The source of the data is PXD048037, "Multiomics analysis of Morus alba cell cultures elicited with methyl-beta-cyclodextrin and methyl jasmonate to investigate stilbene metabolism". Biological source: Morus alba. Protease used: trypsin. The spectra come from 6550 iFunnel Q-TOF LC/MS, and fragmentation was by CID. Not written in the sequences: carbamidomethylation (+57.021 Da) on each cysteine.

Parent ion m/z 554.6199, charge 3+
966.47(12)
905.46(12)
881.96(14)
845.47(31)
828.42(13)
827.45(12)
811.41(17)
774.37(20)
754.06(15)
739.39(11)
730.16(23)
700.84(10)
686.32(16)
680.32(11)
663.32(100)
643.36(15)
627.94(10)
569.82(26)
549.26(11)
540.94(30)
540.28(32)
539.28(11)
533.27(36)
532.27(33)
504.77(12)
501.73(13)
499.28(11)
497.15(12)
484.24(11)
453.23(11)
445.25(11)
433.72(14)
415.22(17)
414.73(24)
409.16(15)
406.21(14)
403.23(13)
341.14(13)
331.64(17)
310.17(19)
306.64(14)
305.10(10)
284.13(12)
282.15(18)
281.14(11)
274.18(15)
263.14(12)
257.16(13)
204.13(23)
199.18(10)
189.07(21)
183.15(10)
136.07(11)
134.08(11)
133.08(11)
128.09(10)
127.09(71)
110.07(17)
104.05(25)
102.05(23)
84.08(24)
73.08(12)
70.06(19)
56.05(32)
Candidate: FRLPENAK[Carbamyl]MEEVR
Est. probability: 0.90
Other possibilities: -
Elemental formula: C71H116N22O22S; Bond coverage: 6 of 12
Fragment annotation: 403.23 = y3, 532.27 = y4, 663.32 = y5, 905.46 = y7, 453.23 = y7²⁺, 643.36 = b5, 828.42 = b7, 414.73 = b7²⁺, 257.16 = y2-NH3, 501.73 = y8-NH3²⁺, 739.39 = b6-H2O, 811.41 = b7-NH3, 406.21 = b7-NH3²⁺, 686.32 = b11-NH3²⁺, 70.06 = immonium P, 104.05 = immonium M